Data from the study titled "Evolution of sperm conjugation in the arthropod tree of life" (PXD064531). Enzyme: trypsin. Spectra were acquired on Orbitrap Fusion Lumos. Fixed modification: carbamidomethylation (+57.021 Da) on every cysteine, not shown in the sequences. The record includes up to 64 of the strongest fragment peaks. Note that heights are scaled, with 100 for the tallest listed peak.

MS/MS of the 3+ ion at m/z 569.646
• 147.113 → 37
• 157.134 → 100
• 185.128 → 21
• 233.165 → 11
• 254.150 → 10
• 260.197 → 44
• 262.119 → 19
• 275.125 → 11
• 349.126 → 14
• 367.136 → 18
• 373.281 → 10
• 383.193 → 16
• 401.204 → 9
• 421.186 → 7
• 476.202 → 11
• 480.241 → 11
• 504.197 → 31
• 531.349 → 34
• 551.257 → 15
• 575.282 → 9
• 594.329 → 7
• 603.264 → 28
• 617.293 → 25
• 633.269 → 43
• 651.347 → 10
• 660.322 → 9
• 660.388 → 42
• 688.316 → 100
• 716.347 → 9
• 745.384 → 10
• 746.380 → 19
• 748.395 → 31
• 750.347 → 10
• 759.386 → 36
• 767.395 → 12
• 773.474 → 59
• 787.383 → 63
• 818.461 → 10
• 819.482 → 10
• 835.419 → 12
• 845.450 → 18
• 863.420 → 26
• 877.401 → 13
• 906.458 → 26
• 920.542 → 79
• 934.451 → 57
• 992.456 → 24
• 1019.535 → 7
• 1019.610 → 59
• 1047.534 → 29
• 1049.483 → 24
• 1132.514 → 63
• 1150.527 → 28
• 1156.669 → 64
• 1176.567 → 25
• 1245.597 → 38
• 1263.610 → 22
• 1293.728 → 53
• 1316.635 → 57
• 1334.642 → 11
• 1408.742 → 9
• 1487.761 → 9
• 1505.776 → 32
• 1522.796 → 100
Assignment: ALNDHHVFLEGTILK
Estimated probability: 50%
Close rivals: ALNDHHVFLEGTLLK [50%]
These differ only by I and L, which have the same mass.
Neutral mass: 1705.916 Da
Assignments for the first candidate: y1 = 147.113 | a2 = 157.134 | b2 = 185.128 | y2 = 260.197 | internal HH = 275.125 | internal NDH = 367.136 | y3 = 373.281 | internal LEGT = 401.204 | internal NDHH = 504.197 | y5 = 531.349 | b5 = 551.257 | a6 = 660.322 | y6 = 660.388 | b6 = 688.316 | a7 = 759.386 | y7 = 773.474 | b7 = 787.383 | a8 = 906.458 | y8 = 920.542 | b8 = 934.451 | a9 = 1019.535 | y9 = 1019.610 | b9 = 1047.534 | y10 = 1156.669 | b10 = 1176.567 | y11 = 1293.728 | b12-H2O = 1316.635 | b12 = 1334.642 | y12 = 1408.742 | y13-NH3 = 1505.776 | y13 = 1522.796